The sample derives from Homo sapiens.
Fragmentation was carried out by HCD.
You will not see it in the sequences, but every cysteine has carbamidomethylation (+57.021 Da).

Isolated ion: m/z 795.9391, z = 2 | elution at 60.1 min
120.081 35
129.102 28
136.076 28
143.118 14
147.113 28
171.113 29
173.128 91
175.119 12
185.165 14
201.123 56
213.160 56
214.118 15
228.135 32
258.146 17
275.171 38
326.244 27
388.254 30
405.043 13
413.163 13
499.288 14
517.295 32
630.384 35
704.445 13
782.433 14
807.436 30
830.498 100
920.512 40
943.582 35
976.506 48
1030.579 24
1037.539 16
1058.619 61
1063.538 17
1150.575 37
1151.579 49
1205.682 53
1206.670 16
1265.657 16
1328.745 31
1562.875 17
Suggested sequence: LGGGTFDISILEIQK
Estimated confidence: 0.99
Mods: none
Elemental formula: C72H119N17O23
Calculated monoisotopic mass: 1589.8665 Da
Mass error: -1.8 ppm
Explained intensity: 57%
Protein match: Stress-70 protein, mitochondrial (HSPA9, P38646)
Residues: 245-259
Species: Homo sapiens
Ions assigned: 120.081 [imm(F)]; 129.102 [y(1)-H2O]; 143.118 [a(2)]; 147.113 [y(1)]; 171.113 [b(2)]; 173.128 [internal IS-CO]; 201.123 [internal IS]; 228.135 [b(3)]; 258.146 [y(2)-NH3]; 275.171 [y(2)]; 388.254 [y(3)]; 499.288 [y(4)-H2O]; 517.295 [y(4)]; 630.384 [y(5)]; 830.498 [y(7)]; 943.582 [y(8)]; 1058.619 [y(9)]; 1205.682 [y(10)]